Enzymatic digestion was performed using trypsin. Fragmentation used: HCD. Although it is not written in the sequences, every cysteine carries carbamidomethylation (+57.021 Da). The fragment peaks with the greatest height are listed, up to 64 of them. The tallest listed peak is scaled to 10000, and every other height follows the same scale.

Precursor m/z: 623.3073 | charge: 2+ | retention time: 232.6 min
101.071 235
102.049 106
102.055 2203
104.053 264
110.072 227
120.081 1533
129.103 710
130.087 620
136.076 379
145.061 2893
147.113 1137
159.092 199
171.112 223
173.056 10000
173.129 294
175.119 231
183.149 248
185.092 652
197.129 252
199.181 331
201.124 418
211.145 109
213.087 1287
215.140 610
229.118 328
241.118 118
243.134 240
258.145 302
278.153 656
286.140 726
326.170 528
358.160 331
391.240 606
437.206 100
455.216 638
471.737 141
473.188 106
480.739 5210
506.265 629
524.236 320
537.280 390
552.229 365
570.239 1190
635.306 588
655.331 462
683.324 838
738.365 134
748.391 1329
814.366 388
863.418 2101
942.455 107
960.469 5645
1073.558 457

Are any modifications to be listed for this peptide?
Yes, this peptide carries carbamylation on the N-terminus.

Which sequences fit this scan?
[Carbamyl]-ELPDLEDLMK (very strong)

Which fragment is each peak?
- y1, 147.113
- y2, 278.153
- y3, 391.240
- y4, 506.265
- y5, 635.306
- y6, 748.391
- y7, 863.418
- y8, 960.469
- y8^2, 480.739
- y9, 1073.558
- y9^2, 537.280
- b1, 173.056
- b2, 286.140
- y1-H2O, 129.103
- y1-NH3, 130.087
- y8-H2O, 942.455
- y8-H2O^2, 471.737
- a1, 145.061
- a2, 258.145
- internal LP-CO, 183.149
- internal PD-CO, 185.092
- internal DL-CO, 201.124
- internal LP, 211.145
- internal PD, 213.087
- internal LE-CO, 215.140
- internal DL, 229.118
- internal LE, 243.134
- internal LPD, 326.170
- internal DLE, 358.160
- internal PDLE, 455.216
- internal DLED, 473.188
- internal PDLED, 570.239
- internal PDLEDL, 683.324
- imm. E, 102.055
- imm. M, 104.053